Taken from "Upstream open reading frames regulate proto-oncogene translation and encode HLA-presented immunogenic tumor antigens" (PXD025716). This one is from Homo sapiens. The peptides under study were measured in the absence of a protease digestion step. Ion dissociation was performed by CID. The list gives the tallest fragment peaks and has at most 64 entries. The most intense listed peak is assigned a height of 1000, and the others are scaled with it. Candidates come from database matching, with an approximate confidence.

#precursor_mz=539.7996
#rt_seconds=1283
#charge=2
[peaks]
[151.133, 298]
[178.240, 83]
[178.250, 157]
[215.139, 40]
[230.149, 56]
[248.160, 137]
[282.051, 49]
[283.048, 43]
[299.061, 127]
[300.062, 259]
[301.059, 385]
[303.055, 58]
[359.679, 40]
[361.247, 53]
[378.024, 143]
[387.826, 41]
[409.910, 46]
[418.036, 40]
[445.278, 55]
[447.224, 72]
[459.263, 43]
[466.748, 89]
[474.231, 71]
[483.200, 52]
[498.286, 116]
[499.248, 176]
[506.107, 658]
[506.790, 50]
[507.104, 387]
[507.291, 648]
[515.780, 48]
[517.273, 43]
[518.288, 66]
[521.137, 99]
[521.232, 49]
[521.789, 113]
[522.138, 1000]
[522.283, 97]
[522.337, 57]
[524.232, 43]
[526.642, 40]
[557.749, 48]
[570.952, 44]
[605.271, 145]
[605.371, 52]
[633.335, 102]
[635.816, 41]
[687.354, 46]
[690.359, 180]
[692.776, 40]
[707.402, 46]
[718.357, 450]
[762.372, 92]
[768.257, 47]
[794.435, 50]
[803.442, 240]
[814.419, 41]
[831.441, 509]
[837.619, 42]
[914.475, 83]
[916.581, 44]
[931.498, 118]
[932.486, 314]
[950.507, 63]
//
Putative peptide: RSTEMILTK
Confidence in the match: 0.99
Modifications: none
Elemental formula: C45H83N13O15S
Calculated monoisotopic mass: 1077.5852 Da
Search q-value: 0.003
Taxon: Homo sapiens
Assignments:
  248.160 y2
  361.247 y3
  605.371 y5
  474.231 b4
  605.271 b5
  718.357 b6
  359.679 b6++
  831.441 b7
  932.486 b8
  466.748 b8++
  230.149 y2-H2O
  814.419 b7-NH3
  914.475 b8-H2O
  690.359 a6
  803.442 a7
  459.263 internal MILT